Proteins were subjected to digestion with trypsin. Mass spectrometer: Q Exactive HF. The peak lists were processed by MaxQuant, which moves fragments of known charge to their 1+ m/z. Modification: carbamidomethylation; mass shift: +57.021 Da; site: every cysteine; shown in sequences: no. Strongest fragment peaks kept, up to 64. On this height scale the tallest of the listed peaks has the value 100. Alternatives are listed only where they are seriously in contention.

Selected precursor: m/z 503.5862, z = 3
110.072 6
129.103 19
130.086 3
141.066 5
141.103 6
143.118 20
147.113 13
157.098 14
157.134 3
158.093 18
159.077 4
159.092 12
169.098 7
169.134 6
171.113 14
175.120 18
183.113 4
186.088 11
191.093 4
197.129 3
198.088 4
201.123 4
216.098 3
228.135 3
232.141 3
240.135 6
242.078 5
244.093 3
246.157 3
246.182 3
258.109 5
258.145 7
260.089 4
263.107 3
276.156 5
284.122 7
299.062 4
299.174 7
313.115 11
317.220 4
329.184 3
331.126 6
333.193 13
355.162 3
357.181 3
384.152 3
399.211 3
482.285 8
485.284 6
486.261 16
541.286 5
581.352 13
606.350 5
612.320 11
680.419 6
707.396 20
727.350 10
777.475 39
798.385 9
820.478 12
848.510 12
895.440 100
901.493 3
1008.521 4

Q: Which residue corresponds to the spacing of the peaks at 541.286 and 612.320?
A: Difference 71.034, in line with alanine (A) (residue mass 71.037).

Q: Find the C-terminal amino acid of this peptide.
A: Arginine, written R.

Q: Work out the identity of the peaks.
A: 895.440 = y9 | 143.118 = a2 | 175.120 = y1 | 158.093 = y1-17 | 171.113 = b2 | 612.320 = y6 | 727.350 = y7 | 798.385 = y8 | 258.145 = a3 | 284.122 = int PAD | 110.072 = immonium H | 331.126 = int ADGS | 258.109 = int ADA | 541.286 = y5 | 242.078 = int DGS-18 | 260.089 = int DGS | 198.088 = int GSA-18 | 1008.521 = y10 | 355.162 = int PADA | 244.093 = int ADG | 399.211 = y3 | 329.184 = int GSAL | 216.098 = int GSA

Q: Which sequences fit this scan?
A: VADGSALPADAAAHSR
Reliability: 99%
Alternatives: -

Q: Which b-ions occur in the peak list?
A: b2.

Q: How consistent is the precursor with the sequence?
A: By calculation the m/z is 503.5866, which means an error of -0.8 ppm.